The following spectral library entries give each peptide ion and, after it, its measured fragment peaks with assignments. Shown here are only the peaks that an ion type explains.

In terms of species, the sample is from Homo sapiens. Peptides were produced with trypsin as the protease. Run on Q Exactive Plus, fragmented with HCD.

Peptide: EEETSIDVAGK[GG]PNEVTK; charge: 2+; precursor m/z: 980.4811
171.079	2	internal TS-H2O
189.087	2	internal TS
201.124	2	internal SI
215.102	2	internal DV
230.150	2	y2-H2O
231.098	14	a2
241.082	16	b2-H2O
248.160	12	y2
259.093	15	b2
316.150	4	internal SID
341.147	6	internal PNE
347.229	6	y3
360.141	2	a3
370.124	9	b3-H2O
371.204	4	internal AGK[GG]
388.136	12	b3
415.219	2	internal SIDV
417.199	9	internal TSID
440.217	9	internal PNEV
458.266	2	y4-H2O
470.273	2	internal VAGK[GG]
471.172	14	b4-H2O
476.272	3	y4
489.184	4	b4
558.203	19	b5-H2O
576.217	7	b5
590.313	3	y5
636.335	2	y11^2
669.360	4	y6-H2O
671.289	8	b6-H2O
687.368	100	y6
786.318	3	b7-H2O
804.328	8	b7
885.394	3	b8-H2O
929.504	9	y7
956.424	3	b9-H2O
971.964	3	parent-NH3^2
986.528	44	y8
1057.566	59	y9
1156.636	17	y10
1253.656	3	y11-H2O
1254.647	5	y11-NH3
1271.658	50	y11
1384.755	13	y12
1471.775	10	y13
Estimated probability: 99%

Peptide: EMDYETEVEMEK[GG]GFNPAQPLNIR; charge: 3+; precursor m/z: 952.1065
205.098	3	internal GF
212.103	4	internal NP
213.088	4	internal ET-H2O
229.118	4	internal EV
231.097	6	internal ET
233.095	22	a2
243.080	15	b2-H2O
251.103	13	internal DY-CO
261.090	9	b2
265.118	5	internal YE-CO
279.098	5	internal DY
288.203	5	y2
293.115	7	internal YE
297.157	7	internal PAQ
306.699	2	y5^2
358.106	20	b3-H2O
376.113	11	b3
390.131	3	internal EME
394.162	3	internal YET
402.246	7	y3
408.140	7	internal DYE
446.262	5	y8-NH3^2
454.769	7	y8^2
459.209	5	internal ETEV
503.230	4	internal MEK[GG]
511.187	4	a4
521.169	7	b4-H2O
539.183	3	b4
561.280	5	internal K[GG]GFN
595.359	6	y5-NH3
612.383	100	y5
632.269	2	internal EMEK[GG]
650.218	5	b5-H2O
668.226	5	b5
723.424	4	y6-NH3
734.907	4	y12^2
740.443	22	y6
751.262	5	b6-H2O
769.279	3	b6
811.481	10	y7
880.305	4	b7-H2O
908.534	90	y8
997.391	4	b8
1022.573	23	y9
1169.645	7	y10
1226.660	30	y11
1468.809	7	y12
1597.841	5	y13
1598.858	5	y13 iso1
1728.893	3	y14
1729.907	4	y14 iso1
Estimated probability: 99%

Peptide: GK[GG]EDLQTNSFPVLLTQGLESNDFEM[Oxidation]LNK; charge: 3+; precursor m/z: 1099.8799
261.155	42	y2
287.136	22	internal TQG
300.166	18	b2
310.214	72	internal PVL
357.179	15	internal DLQ
374.241	25	y3
387.187	19	internal GLES
423.295	19	internal PVLL
458.224	30	internal DLQT
521.278	51	y4
650.320	18	y5
657.317	35	b5
757.386	25	a6
785.385	49	b6
797.392	35	y6
912.427	24	y7
1026.461	34	y8
1049.490	27	y9-CH4SO
1069.496	15	b9-H2O
1113.484	72	y9
1178.537	19	y10-CH4SO
1216.550	45	b10-H2O
1217.558	45	b10-NH3
1234.575	70	b10
1235.578	71	b10 iso1
1242.525	66	y10
1348.635	59	y12-CH4SO
1355.630	29	y11
1380.651	22	b24-NH3^2
1395.631	18	y12-NH3
1412.641	96	y12
1413.645	100	b12-NH3
1430.714	31	b12
1523.682	28	y13-NH3
1526.738	19	b13-NH3
1540.684	18	y13
1543.766	25	b13
1544.768	26	b13 iso1
1577.751	24	y14-CH4SO
1641.729	41	y14
1642.731	49	y14 iso1
1754.813	18	y15
Estimated probability: 90%

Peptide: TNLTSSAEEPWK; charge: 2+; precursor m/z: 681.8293
147.114	6	y1
188.104	8	a2
198.088	7	b2-H2O
199.071	8	b2-NH3
216.098	100	b2
311.173	4	b3-H2O
329.184	16	b3
333.192	6	y2
430.245	54	y3
541.280	8	y4-H2O
559.288	10	y4
673.320	4	parent-NH3^2
688.333	6	y5
759.369	8	y6
846.400	17	y7
1034.481	50	y9
1147.564	21	y10
Estimated probability: 99%